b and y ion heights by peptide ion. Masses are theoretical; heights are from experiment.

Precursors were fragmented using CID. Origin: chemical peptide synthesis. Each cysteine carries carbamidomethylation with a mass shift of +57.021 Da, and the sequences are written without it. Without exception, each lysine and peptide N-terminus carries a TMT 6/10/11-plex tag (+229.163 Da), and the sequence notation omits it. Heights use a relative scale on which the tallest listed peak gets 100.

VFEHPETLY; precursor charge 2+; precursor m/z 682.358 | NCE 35
329.239 3 b_1
371.708 9 b_4^2
396.213 2 y_3
420.234 2 b_5^2
476.307 3 b_2
484.756 57 b_6^2
525.255 3 y_4
535.279 83 b_7^2
591.821 54 b_8^2
605.350 15 b_3
622.308 42 y_5
742.409 100 b_4
759.367 2 y_6
968.504 9 b_6

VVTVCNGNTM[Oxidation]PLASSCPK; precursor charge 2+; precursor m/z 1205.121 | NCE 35
376.276 2 y_1
428.307 3 b_2
473.328 13 y_2
529.355 5 b_3
628.423 6 b_4
633.359 4 y_3
720.391 6 y_4
788.454 4 b_5
807.423 15 y_5
811.397 1 y_13^2
878.460 9 y_6
902.497 6 b_6
959.518 3 b_7
991.544 1 y_7
1041.005 1 y_17^2
1073.561 6 b_8
1088.597 24 y_8
1174.609 100 b_9
1235.633 2 y_9
1321.644 8 b_10
1336.680 2 y_10
1450.723 1 y_11
1507.745 2 y_12
1531.781 2 b_12
1602.818 3 b_13
1621.788 1 y_13
1689.850 1 b_14
1781.818 3 y_14
1936.913 1 b_16
1981.934 1 y_16

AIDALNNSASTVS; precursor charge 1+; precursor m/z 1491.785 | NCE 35
529.318 64 b_3
600.355 35 b_4
713.440 39 b_5
827.482 41 b_6
892.437 3 y_9
941.525 53 b_7
1028.557 44 b_8
1099.594 62 b_9
1186.627 70 b_10
1287.674 48 b_11
1386.743 100 b_12

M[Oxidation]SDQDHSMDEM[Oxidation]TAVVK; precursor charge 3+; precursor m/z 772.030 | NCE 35
376.276 55 y_1
377.206 7 b_1
475.344 86 y_2
480.208 7 b_6^2
523.724 21 b_7^2
574.413 79 y_3
579.265 17 b_3
589.244 14 b_8^2
645.450 52 y_4
646.758 55 b_9^2
678.341 7 y_10^2
707.323 10 b_4
711.279 62 b_10^2
746.497 59 y_5
784.797 14 b_11^2
804.384 10 y_12^2
822.350 21 b_5
835.321 28 b_12^2
868.413 10 y_13^2
870.839 52 b_13^2
893.533 17 y_6
920.373 100 b_14^2
959.409 17 b_6
969.908 48 b_15^2
1022.575 14 y_7
1137.602 14 y_8
1268.643 3 y_9

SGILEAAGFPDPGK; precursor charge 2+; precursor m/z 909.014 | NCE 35
374.224 3 b_2
376.276 10 y_1
433.297 2 y_2
487.308 6 b_3
530.350 100 y_3
600.392 6 b_4
729.434 16 b_5
742.430 17 y_5
800.472 13 b_6
871.509 17 b_7
889.498 3 y_6
928.530 12 b_8
946.520 9 y_7
1017.557 6 y_8
1075.599 29 b_9
1088.594 6 y_9
1217.636 3 y_10
1287.678 66 b_11
1330.720 3 y_11

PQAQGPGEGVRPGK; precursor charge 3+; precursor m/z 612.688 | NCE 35
265.679 4 y_3^2
327.223 1 b_1
343.729 3 y_4^2
376.276 12 y_1
393.263 2 y_5^2
421.774 100 y_6^2
433.297 7 y_2
455.282 16 b_2
486.295 3 y_7^2
514.806 3 y_8^2
526.319 17 b_3
530.350 66 y_3
563.333 12 y_9^2
591.843 61 y_10^2
653.857 16 b_11^2
654.377 45 b_4
655.873 39 y_11^2
686.451 4 y_4
691.391 26 y_12^2
711.399 19 b_5
730.894 3 b_13^2
755.420 9 y_13^2
785.519 2 y_5
808.451 3 b_6
842.541 19 y_6
865.473 6 b_7
994.516 34 b_8
1028.605 2 y_8
1051.537 5 b_9
1125.658 3 y_9
1150.605 3 b_10
1182.679 4 y_10
1310.738 1 y_11
1381.775 1 y_12

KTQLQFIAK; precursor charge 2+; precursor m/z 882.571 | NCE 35
376.276 80 y_1
447.313 60 y_2
560.397 20 y_3
587.428 60 b_1
602.876 60 b_6^2
694.937 20 b_8^2
707.465 20 y_4
816.534 60 b_3
835.524 100 y_5
929.618 40 b_4
1057.677 40 b_5
1177.714 80 y_8
1204.745 40 b_6
1317.829 60 b_7
1388.867 100 b_8

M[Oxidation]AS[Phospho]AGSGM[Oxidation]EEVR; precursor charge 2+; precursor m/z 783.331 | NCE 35
274.187 23 y_2
368.668 1 y_6^2
377.206 13 b_1
403.230 12 y_3
440.695 1 y_8^2
448.243 10 b_2
476.214 2 y_9^2
532.273 7 y_4
595.231 2 y_11^2
615.241 5 b_3
679.308 16 y_5
686.278 6 b_4
736.329 33 y_6
743.300 100 b_5
823.361 12 y_7
830.332 3 b_6
880.383 26 y_8
887.353 17 b_7
951.420 70 y_9
1034.389 4 b_8
1118.418 6 y_10
1163.431 6 b_9
1189.455 6 y_11
1292.474 17 b_10
1391.542 15 b_11

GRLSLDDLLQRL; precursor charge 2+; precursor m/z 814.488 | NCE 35
416.262 1 y_3
436.264 2 b_6^2
443.293 3 b_2
493.287 4 y_8^2
529.346 10 y_4
556.377 1 b_3
593.346 1 y_10^2
606.861 2 b_9^2
642.430 59 y_5
643.409 17 b_4
670.890 4 b_10^2
671.396 4 y_11^2
748.941 29 b_11^2
756.493 3 b_5
757.457 100 y_6
871.520 52 b_6
872.484 19 y_7
985.568 3 y_8
986.547 53 b_7
1072.600 3 y_9
1099.631 2 b_8
1185.684 5 y_10
1212.715 3 b_9
1340.774 3 b_10
1341.785 2 y_11

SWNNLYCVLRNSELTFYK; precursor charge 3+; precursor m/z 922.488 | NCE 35
317.202 4 b_1
376.276 24 y_1
503.282 2 b_2
539.339 13 y_2
558.811 2 y_7^2
615.832 1 y_8^2
617.324 7 b_3
686.407 17 y_3
693.883 6 y_9^2
731.367 14 b_4
750.425 6 y_10^2
768.403 17 b_10^2
787.455 28 y_4
799.959 6 y_11^2
825.425 22 b_11^2
844.451 22 b_5
868.941 12 b_12^2
879.974 13 y_12^2
900.539 100 y_5
933.462 21 b_13^2
961.506 11 y_13^2
990.004 8 b_14^2
1007.515 12 b_6
1018.048 7 y_14^2
1029.582 10 y_6
1040.528 13 b_15^2
1075.069 10 y_15^2
1114.062 8 b_16^2
1116.614 9 y_7
1132.091 9 y_16^2
1167.545 7 b_7
1195.594 20 b_17^2
1225.130 17 y_17^2
1230.657 10 y_8
1266.614 8 b_8
1379.698 6 b_9
1865.917 1 b_13

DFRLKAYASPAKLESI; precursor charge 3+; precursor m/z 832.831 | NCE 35
345.197 20 b_1
559.858 13 b_5^2
595.377 13 b_6^2
676.908 20 b_7^2
712.427 60 b_8^2
755.943 27 b_9^2
818.518 13 y_5
839.988 7 b_11^2
889.556 13 y_6
925.064 13 y_13^2
986.608 47 y_7
1073.640 27 y_8
1075.159 13 b_13^2
1076.648 100 y_15^2
1144.677 13 y_9
1307.741 7 y_10
1510.878 7 b_9

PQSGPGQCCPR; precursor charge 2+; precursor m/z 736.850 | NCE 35
272.172 100 y_2
455.282 9 b_2
466.197 1 y_8^2
509.713 2 y_9^2
542.314 6 b_3
573.743 1 y_10^2
592.233 3 y_4
599.335 10 b_4
696.388 15 b_5
720.292 20 y_5
874.366 3 y_7
881.468 4 b_7
931.387 7 y_8
1018.419 6 y_9
1041.499 7 b_8
1146.478 2 y_10
1201.529 8 b_9
1298.582 1 b_10

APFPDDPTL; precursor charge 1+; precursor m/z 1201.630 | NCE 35
545.328 7 b_3
657.309 7 y_6
757.408 20 b_5
872.435 100 b_6
901.430 18 y_8
1070.536 3 b_8

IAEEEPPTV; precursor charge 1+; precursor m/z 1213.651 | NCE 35
413.239 5 y_4
414.291 3 b_2
543.334 10 b_3
672.377 24 b_4
800.367 2 y_7
801.419 100 b_5
898.472 11 b_6
1096.572 10 b_8